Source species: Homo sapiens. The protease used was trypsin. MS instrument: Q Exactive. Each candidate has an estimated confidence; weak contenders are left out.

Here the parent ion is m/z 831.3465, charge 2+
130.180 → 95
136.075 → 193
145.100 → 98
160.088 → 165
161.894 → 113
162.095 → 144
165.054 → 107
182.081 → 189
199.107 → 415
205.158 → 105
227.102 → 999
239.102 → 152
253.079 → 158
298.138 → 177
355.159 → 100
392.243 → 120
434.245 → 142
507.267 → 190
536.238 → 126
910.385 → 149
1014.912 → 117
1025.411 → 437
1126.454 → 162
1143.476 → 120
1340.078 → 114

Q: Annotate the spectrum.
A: y1 +Y at 182.081, y2 +G at 239.102, y5 +PEA at 536.238, b1 +(itraq8)-S at 392.243, b2 +D at 507.267, b5 +NC(cam)E at 910.385, b6 +D at 1025.411, b7 +T at 1126.454, int PEA at 298.138, int PEAG at 355.159, immonium Y at 136.075

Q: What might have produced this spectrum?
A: (itraq8)-SDNC(cam)EDTPEAGY
Probability correct: 0.99